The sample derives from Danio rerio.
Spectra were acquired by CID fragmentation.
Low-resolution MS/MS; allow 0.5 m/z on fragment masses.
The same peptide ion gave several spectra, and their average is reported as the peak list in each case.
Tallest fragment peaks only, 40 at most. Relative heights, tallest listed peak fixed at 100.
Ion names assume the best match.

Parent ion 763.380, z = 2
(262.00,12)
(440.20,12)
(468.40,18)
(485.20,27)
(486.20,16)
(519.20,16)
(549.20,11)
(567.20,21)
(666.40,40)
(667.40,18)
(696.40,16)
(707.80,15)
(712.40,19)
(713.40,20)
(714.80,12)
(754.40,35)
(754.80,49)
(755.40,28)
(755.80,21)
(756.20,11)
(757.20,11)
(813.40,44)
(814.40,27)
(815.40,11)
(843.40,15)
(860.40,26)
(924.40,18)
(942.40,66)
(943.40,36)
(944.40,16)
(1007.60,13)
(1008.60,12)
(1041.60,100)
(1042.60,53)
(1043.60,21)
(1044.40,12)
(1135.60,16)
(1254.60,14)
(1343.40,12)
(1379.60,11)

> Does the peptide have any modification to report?
Modifications to report: none.

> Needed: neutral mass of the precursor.
With 1.00728 as the proton mass, (m/z − 1.00728) × 2 = 1524.745 Da.

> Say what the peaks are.
262.00 [y2] | 519.20 [y4] | 666.40 [y5] | 813.40 [y6] | 942.40 [y7] | 1041.60 [y8] | 1254.60 [y10] | 485.20 [b5] | 713.40 [b7] | 860.40 [b8] | 1007.60 [b9] | 1135.60 [b10] | 1379.60 [b12] | 924.40 [y7-H2O] | 468.40 [b5-NH3] | 567.20 [b6-NH3] | 696.40 [b7-NH3] | 843.40 [b8-NH3] | 754.80 [p-H2O(2+)] | 667.40 [y5+i] | 814.40 [y6+i] | 943.40 [y7+i] | 1042.60 [y8+i]

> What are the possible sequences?
ALSNVVEFFQEDK
Confidence: high